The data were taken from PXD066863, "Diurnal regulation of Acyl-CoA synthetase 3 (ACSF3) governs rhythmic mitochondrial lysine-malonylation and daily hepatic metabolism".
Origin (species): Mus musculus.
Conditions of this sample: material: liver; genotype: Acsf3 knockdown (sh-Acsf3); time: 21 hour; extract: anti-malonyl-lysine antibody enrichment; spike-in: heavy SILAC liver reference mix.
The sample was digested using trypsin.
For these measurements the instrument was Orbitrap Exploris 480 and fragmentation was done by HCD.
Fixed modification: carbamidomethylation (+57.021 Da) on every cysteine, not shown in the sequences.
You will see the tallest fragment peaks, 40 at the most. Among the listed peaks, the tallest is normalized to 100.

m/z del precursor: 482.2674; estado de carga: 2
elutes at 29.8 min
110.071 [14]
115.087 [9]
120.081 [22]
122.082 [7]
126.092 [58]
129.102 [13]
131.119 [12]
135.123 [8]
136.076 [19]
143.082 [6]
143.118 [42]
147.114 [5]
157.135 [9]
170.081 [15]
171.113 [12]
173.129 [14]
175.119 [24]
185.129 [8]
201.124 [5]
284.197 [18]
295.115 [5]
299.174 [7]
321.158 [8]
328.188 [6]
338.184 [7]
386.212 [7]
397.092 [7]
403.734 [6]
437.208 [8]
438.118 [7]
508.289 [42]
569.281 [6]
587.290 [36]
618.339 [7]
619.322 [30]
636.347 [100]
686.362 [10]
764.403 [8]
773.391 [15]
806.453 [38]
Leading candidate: LK(+86.00)QGLYR (prob. 0.95)
Monoisotopic mass: 962.5185 Da
Mass error: +1.8 ppm
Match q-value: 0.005
Taxon: Mus musculus
Measured neutral mass: 962.520 Da
Matched peaks:
175.12,y1+
338.18,y2+
508.29,y4+
636.35,y5+
328.19,b2+
321.16,y2-NH3+
619.32,y5-NH3+
386.21,b6-H2O++
299.17,int. QGL
136.08,Imm-Y